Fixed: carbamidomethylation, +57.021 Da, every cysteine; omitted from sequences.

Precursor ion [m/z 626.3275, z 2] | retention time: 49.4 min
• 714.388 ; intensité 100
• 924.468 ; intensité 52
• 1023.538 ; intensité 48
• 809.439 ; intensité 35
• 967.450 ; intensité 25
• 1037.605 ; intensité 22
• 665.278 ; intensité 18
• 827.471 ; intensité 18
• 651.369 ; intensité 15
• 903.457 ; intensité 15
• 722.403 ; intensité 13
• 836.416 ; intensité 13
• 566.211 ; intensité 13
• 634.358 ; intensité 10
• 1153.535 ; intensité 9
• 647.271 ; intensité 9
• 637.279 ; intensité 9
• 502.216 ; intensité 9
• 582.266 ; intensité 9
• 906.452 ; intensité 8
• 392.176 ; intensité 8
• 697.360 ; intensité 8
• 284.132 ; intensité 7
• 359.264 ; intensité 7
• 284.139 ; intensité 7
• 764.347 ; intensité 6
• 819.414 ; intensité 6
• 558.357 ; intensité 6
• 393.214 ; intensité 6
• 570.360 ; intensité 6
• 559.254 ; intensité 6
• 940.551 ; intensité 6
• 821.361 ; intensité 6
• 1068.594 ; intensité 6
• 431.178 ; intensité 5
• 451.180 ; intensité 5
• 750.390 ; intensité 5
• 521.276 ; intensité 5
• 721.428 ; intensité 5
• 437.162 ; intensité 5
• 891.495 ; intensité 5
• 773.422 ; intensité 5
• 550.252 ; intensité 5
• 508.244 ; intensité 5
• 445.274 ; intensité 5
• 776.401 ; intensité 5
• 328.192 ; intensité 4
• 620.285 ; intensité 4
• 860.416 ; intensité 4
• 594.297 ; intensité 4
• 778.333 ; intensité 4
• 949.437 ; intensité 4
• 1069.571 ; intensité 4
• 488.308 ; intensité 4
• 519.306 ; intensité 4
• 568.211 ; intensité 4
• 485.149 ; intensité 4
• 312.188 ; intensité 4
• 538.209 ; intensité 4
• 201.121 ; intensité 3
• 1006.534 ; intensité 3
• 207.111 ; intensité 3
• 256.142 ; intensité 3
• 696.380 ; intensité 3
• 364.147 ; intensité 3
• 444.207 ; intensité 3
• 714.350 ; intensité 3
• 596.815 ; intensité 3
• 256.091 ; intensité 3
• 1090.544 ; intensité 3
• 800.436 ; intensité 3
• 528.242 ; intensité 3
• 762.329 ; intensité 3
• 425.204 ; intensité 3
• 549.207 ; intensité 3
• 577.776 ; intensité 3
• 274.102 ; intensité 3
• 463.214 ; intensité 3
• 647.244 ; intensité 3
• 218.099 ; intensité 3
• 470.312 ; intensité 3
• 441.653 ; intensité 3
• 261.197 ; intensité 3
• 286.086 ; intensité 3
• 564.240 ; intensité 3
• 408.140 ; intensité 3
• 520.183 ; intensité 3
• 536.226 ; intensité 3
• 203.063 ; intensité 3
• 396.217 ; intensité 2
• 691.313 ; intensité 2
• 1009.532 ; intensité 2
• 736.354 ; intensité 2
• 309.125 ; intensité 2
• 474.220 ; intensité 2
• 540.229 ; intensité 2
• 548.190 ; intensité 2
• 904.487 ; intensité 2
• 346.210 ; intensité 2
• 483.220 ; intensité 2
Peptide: EVVDSAYEVIK
P(correct): 0.99
Chemical formula: C56H90N12O20 | Mass error: +0.8 ppm | Explained intensity: 29% | Backbone bonds with an ion: 7 of 10 | Neutral mass: 1250.640 Da | Order not shown by the fragments: E1-V2, V9-K11
Explained peaks:
924.468	y(8)
1023.538	y(9)
809.439	y(7)
651.369	y(5)
722.403	y(6)
906.452	y(8)-H2O
359.264	y(3)
764.347	b(7)
451.180	internal SAYE
328.192	b(3)
488.308	y(4)
201.121	a(2)
364.147	internal AYE
256.091	internal DSA-H2O
425.204	b(4)-H2O
274.102	internal DSA
396.217	y(7)-H2O++
736.354	a(7)

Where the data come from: The digesting enzyme was trypsin. Mass spectrometer: timsTOF Pro.